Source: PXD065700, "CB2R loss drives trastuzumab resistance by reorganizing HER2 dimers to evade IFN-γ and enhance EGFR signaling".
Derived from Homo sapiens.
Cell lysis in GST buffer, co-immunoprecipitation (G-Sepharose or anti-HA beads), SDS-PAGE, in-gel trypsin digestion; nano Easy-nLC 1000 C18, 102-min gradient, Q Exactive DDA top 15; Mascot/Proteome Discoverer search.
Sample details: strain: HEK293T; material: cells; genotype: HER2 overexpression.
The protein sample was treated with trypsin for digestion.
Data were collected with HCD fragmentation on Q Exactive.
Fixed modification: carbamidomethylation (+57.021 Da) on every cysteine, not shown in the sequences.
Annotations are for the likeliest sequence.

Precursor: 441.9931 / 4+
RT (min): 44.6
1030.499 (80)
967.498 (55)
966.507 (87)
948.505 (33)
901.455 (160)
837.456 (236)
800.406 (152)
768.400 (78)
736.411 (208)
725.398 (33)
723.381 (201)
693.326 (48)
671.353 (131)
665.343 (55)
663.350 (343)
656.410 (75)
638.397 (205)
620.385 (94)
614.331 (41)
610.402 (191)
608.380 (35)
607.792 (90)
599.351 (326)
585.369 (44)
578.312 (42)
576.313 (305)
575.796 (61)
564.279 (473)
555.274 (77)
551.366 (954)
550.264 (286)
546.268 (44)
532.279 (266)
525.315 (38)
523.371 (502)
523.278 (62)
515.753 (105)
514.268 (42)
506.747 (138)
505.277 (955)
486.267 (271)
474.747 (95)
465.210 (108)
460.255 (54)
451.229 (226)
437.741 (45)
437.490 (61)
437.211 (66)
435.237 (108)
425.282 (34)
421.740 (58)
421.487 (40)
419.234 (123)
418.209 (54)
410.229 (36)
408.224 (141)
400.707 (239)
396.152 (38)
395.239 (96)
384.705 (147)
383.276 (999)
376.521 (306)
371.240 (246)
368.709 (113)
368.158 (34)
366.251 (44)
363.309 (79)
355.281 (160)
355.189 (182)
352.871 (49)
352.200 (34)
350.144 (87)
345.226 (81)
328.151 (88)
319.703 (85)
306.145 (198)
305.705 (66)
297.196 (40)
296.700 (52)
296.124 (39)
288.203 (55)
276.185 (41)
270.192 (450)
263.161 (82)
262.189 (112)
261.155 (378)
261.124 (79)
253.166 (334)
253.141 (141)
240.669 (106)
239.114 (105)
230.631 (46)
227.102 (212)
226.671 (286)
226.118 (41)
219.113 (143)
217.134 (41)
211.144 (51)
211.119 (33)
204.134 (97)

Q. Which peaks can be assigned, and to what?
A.
288.203  y2
435.237  y3
550.264  y4
663.350  y5
800.406  y6
400.707  y6 2+
901.455  y7
451.229  y7 2+
1030.499  y8
515.753  y8 2+
564.279  y9 2+
376.521  y9 3+
607.792  y10 2+
270.192  b2
383.276  b3
240.669  b4 2+
551.366  b5
276.185  b5 2+
638.397  b6
319.703  b6 2+
371.240  y3-CH4SO
418.209  y3-NH3
486.267  y4-CH4SO
599.351  y5-CH4SO
736.411  y6-CH4SO
368.709  y6-CH4SO 2+
837.456  y7-CH4SO
419.234  y7-CH4SO 2+
506.747  y8-H2O 2+
532.279  y9-CH4SO 2+
555.274  y9-H2O 2+
575.796  y10-CH4SO 2+
253.166  b2-NH3
366.251  b3-NH3
620.385  b6-H2O
948.505  b9-NH3
355.281  a3
523.371  a5
610.402  a6
437.490  precursor-H2O 4+
211.119  int. TH-CO
211.144  int. LP
227.102  int. PE
239.114  int. TH
261.124  int. M[Oxidation]L
328.151  int. PET
350.144  int. ETH-H2O
352.200  int. THL
368.158  int. ETH
465.210  int. PETH
437.741  precursor-H2O 4+ iso1

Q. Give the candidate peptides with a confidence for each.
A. LRLPASPETHLDM[Oxidation]LR 99%

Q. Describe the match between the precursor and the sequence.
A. Calculation gives m/z 441.9911, hence an error of +4.6 ppm.

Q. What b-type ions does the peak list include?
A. b2, b3, b4, b5 and b6.

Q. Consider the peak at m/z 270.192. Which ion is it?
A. Peak at m/z 270.192, assigned b2: the first 2 residues (LR), charge 1+.

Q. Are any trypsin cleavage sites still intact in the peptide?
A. Number missed: 1, directly after R2.